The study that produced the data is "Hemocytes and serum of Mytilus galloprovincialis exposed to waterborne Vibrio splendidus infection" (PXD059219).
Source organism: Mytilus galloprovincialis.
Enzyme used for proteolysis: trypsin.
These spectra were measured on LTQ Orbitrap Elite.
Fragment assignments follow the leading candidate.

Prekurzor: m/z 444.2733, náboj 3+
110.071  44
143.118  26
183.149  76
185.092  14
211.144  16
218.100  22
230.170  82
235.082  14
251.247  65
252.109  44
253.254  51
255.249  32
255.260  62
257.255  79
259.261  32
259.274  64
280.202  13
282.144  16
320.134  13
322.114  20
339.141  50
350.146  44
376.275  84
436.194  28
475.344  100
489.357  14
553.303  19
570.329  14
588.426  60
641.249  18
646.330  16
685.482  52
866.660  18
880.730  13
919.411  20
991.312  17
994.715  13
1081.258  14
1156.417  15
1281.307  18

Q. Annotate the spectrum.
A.
y1+ +K[+229.1629]: 376.275
y2+ +V: 475.344
y3+ +L: 588.426
y4+ +P: 685.482
b2+ +NH: 252.109
b3+ +S: 339.141
b4+ +P: 436.194
b6+ +PI: 646.330
b2-NH3+: 235.082
b3-NH3+: 322.114
int SPP: 282.144
immonium H: 110.071
intact tag: 230.170

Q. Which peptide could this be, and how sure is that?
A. NHSPPIPLVK[+229.1629], probability 0.99

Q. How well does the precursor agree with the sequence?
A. From the calculated m/z, 444.2730, an error of +0.7 ppm follows.

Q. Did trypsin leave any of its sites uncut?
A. No, none.